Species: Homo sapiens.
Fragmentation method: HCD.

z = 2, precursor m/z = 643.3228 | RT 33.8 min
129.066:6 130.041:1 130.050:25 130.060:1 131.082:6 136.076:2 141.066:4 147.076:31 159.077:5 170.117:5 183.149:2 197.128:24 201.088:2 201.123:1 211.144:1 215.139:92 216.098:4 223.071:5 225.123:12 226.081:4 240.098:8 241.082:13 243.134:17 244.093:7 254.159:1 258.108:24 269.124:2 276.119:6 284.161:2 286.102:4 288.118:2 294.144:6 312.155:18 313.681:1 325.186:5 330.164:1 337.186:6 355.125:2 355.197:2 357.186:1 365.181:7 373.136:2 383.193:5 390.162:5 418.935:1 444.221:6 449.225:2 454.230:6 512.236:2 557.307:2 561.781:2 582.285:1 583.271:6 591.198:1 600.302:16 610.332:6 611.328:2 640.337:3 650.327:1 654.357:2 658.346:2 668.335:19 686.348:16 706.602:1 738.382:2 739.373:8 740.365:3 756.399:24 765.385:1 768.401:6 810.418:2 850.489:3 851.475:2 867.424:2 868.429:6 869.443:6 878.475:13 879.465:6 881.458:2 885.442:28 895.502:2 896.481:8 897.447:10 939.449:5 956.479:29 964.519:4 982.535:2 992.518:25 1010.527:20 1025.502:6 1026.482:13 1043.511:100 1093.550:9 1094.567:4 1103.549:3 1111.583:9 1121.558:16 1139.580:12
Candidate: ELSAERPLNEQ - very high, 99%
Error: +0.0 ppm | Share of listed intensity explained: 77% | Neutral mass: 1284.631 Da | Order not shown by the fragments: E1-L2, P7-L8
Peak identities: y1 +Q 147.076, y2 +E 276.119, y3 +N 390.162, y5 +PL 600.302, y6 +R 756.399, y7 +E 885.442, y8 +A 956.479, y9 +S 1043.511, b2 +EL 243.134, b3 +S 330.164, b6 +AER 686.348, b8 +PL 896.481, b9 +N 1010.527, y1-H2O 129.066, y1-NH3 130.050, y2-H2O 258.108, y3-NH3 373.136, y5-H2O 582.285, y5-NH3 583.271, y6-H2O 738.382, y6-NH3 739.373, y7-H2O 867.424, y8-NH3 939.449, y9-H2O 1025.502, y9-NH3 1026.482, b2-H2O 225.123, b3-H2O 312.155, b4-H2O 383.193, b5-H2O 512.236, b6-H2O 668.335, b7-H2O 765.385, b8-H2O 878.475, b8-NH3 879.465, b9-H2O 992.518, b10-H2O 1121.558, a2 215.139, a9 982.535, SA-CO internal 131.082, SA-H2O internal 141.066, SA internal 159.077, PL-CO internal 183.149, AE internal 201.088, LS internal 201.123, PL internal 211.144, NE-CO internal 216.098, NE-H2O internal 226.081, NE internal 244.093, RP internal 254.159, SAE internal 288.118, PLN internal 325.186, AER internal 357.186, SAER internal 444.221, PLNE internal 454.230